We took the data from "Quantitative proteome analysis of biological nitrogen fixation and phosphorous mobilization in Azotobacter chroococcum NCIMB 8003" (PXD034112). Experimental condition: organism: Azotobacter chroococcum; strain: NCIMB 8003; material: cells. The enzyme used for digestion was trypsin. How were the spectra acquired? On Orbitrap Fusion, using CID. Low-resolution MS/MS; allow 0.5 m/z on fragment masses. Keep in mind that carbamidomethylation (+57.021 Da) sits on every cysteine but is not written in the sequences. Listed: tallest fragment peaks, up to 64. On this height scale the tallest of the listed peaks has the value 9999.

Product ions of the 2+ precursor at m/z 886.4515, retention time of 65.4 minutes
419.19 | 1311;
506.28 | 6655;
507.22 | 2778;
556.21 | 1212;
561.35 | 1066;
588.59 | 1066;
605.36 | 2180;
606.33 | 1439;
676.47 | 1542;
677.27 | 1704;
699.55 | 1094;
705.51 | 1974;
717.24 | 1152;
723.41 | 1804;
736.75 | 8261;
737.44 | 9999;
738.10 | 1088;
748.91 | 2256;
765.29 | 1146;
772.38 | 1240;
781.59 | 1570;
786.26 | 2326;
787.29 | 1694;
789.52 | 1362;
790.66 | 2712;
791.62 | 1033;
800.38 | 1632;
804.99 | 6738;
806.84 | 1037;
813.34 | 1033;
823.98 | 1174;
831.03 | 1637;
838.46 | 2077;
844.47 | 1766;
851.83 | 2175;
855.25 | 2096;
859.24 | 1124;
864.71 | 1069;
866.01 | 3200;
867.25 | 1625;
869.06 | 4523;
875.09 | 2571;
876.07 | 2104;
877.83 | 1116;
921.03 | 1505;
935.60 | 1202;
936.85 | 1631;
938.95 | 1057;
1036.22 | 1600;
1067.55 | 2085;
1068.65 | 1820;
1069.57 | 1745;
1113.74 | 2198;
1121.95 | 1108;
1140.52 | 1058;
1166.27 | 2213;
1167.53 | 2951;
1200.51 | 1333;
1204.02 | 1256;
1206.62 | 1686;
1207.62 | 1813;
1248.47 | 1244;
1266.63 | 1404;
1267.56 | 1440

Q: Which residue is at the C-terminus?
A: R, arginine.

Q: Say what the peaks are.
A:
506.28 → y4
1167.53 → b11
507.22 → y4 13C
605.36 → y5
1067.55 → y9
677.27 → a7
800.38 → y14^2+
676.47 → y6
1266.63 → b12
789.52 → y7
419.19 → y3

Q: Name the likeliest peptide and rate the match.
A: TAASM(+15.99)QVDYLAVSFPR (prob. 0.99)

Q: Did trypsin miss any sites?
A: Missed sites: 0.

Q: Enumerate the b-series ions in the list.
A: b11 and b12.

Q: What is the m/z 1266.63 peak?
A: Assignment for m/z 1266.63: b12, i.e. the first 12 residues (TAASMQVDYLAV), charge 1+.